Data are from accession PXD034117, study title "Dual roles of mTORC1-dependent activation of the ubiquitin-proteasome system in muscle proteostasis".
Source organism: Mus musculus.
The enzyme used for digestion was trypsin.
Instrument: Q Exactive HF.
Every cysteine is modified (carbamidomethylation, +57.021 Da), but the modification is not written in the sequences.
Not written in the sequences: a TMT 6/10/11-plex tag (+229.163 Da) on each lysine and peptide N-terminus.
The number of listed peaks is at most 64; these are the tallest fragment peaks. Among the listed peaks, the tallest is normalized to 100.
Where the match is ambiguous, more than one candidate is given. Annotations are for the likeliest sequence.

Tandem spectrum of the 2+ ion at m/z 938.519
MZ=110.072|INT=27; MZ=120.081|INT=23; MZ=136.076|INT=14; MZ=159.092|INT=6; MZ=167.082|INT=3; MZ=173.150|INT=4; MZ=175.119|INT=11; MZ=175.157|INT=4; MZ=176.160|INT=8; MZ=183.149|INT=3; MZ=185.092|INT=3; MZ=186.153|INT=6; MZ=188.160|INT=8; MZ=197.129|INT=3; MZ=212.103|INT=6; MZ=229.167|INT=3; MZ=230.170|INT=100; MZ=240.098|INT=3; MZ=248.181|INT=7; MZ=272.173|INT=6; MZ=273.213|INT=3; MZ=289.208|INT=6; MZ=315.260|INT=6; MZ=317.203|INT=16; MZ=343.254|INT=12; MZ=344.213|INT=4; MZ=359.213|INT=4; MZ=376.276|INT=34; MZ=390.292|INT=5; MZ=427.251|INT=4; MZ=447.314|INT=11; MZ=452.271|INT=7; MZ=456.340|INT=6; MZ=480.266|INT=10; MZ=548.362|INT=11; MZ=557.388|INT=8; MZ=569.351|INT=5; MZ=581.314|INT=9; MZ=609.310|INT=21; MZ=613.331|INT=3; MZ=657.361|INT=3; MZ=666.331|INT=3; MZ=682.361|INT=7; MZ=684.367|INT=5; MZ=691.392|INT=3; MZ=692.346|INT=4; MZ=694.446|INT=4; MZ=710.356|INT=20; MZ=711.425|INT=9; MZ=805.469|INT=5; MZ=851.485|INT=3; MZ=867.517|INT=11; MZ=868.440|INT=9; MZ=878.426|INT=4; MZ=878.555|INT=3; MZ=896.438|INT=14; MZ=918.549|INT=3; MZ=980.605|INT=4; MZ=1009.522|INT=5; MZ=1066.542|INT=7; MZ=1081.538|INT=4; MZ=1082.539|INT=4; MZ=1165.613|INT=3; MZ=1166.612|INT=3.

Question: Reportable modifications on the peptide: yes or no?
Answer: No modification to report.

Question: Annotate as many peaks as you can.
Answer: 136.08: imm Y | 159.09: imm W | 230.17: tag ion | 289.21: a1 | 317.20: b1 | 376.28: y1 | 447.31: y2 | 452.27: a2 | 480.27: b2 | 548.36: y3 | 581.31: a3 | 609.31: b3 | 682.36: a4 | 692.35: b4-H2O | 710.36: b4 | 711.43: y4 | 867.52: y6 | 868.44: a5 | 878.43: b5-H2O | 896.44: b5 | 980.61: y7 | 1009.52: b6 | 1066.54: b7 | 1165.61: b8 | 1166.61: b8 13C

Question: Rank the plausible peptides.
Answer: SYETWIGVYTAK (0.99)

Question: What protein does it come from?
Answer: Mammalian ependymin-related protein 1 (Epdr1, Q99M71), residues 159 to 170.